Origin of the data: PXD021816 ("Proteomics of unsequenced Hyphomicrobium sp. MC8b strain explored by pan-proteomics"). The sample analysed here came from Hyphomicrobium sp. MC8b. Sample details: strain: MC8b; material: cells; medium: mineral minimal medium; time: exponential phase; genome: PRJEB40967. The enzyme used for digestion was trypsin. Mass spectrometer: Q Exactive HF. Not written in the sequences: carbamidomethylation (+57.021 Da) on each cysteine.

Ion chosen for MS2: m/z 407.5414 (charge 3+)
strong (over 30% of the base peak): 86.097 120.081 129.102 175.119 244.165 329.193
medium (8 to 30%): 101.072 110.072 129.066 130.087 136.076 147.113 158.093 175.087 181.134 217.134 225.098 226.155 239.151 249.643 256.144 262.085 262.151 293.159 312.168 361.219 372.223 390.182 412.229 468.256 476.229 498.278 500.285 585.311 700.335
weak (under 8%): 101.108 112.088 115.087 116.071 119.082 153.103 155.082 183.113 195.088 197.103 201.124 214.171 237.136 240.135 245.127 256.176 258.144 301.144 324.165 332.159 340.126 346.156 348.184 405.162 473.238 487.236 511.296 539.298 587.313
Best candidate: KTCPFSGAGAPK - 99%
Chemical formula: C53H85N15O16S; Theoretical neutral mass: 1219.6019 Da; Precursor error: +0.3 ppm; Intensity explained: 39%; Backbone bonds with an ion: 7 of 11; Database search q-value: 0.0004; Measured neutral mass: 1219.602 Da; Residues the ladder does not order: K1-C3, G7-A8, G9-A10
Fragment matches:
120.081,immonium F
244.165,y2
129.102,y1-18
147.113,y1
390.182,b3
372.223,y4
226.155,y2-18
130.087,y1-17
500.285,y6
101.108,a1
587.313,y7
487.236,b4
332.159,int. PFS